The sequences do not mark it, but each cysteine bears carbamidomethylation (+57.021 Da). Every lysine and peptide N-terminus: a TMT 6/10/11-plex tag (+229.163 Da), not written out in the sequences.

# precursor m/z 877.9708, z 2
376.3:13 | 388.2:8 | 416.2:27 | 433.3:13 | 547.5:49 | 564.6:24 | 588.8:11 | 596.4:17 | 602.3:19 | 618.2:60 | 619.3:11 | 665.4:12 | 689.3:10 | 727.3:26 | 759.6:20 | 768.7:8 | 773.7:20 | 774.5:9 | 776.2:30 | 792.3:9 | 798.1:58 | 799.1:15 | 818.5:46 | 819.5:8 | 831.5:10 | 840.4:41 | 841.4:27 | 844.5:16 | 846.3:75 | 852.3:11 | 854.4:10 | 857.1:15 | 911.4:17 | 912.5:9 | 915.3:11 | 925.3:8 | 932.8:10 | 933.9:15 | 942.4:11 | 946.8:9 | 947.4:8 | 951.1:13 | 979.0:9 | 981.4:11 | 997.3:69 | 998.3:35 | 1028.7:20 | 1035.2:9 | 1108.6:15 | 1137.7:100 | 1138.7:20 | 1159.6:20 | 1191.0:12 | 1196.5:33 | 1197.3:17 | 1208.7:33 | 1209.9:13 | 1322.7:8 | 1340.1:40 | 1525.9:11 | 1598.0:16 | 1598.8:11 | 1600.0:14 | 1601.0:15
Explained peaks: y1 376.3, a1 388.2, b1 416.2, y2 433.3, b2 547.5, y3 596.4, b3 618.2, b3 13C 619.3, y4 727.3, y5 840.4, y5 13C 841.4, b5 844.5, y6 911.4, y6 13C 912.5, b6 915.3, b7 1028.7, y8 1137.7, y8 13C 1138.7, b8 1159.6, y9 1208.7, y9 13C 1209.9, b9 1322.7
Putative peptide: WMAPEAIMYGK - confident
Formula: C76[13C]8H129N15[15N]2O19S2
Calculated monoisotopic mass: 1753.9301 Da
Mass error: -1.7 ppm
Matched intensity: 41%
Bonds covered: 9 of 10
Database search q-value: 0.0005
Protein: Tyrosine-protein kinase transmembrane receptor ROR2 (ROR2, Q01974)
Position in protein: 658-668
Order taken from the database: P4-E5

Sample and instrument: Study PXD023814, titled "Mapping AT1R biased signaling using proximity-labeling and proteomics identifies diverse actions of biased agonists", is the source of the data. The sample derives from Homo sapiens. Sample conditions: material: cells (streptavidin-enriched proximity-labeled proteins); genotype: doxycycline-inducible AT1R-APEX overexpression; extract: biotin-streptavidin enrichment; method: TMT multiplexed labeling, Orbitrap. The enzyme used for digestion was trypsin. These are CID spectra. The fragment scans are low resolution (about ±0.5 m/z).